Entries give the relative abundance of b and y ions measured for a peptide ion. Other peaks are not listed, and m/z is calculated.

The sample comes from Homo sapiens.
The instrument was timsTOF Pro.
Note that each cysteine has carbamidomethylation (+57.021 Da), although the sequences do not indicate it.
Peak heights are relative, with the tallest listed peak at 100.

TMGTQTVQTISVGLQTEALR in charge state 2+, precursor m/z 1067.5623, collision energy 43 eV
519.223;54 [b5]
589.330;100 [y5]
620.271;97 [b6]
719.339;62 [b7]
830.473;29 [y7]
847.398;43 [b8]
887.495;63 [y8]
986.563;49 [y9]
1061.530;78 [b10]
1073.595;87 [y10]
1186.679;31 [y11]
1287.727;74 [y12]
1304.651;10 [b13]
1415.785;67 [y13]

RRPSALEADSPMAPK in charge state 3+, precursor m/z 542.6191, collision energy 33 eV
244.166;53 [y2]
498.765;100 [b9 2+]
542.281;69 [b10 2+]
543.296;40 [y5]
568.331;46 [b5]
590.807;84 [b11 2+]
656.327;53 [b12 2+]
691.846;96 [b13 2+]
810.458;49 [b7]
816.392;27 [y8]

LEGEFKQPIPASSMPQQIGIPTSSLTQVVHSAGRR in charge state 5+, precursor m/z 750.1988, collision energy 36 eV
576.266;50 [b5]
699.384;63 [y13 2+]
798.434;100 [y15 2+]
832.420;93 [b7]
883.487;60 [y17 2+]
929.473;72 [b8]
940.029;67 [y18 2+]

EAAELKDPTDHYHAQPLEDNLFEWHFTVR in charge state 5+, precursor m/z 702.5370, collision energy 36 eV
522.303;50 [y4]
757.373;100 [b7]
796.878;91 [y12 2+]
845.442;44 [y6]
901.947;62 [y14 2+]

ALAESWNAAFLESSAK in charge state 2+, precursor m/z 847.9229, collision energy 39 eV
385.208;100 [b4]
392.214;63 [y4]
472.240;78 [b5]
521.257;49 [y5]
634.341;48 [y6]
658.320;51 [b6]
772.362;55 [b7]
781.409;59 [y7]
843.400;58 [b8]
852.446;95 [y8]
923.483;37 [y9]
1037.526;64 [y10]
1061.505;31 [b10]
1223.605;62 [y11]
1310.638;53 [y12]
1439.680;48 [y13]
1510.717;8 [y14]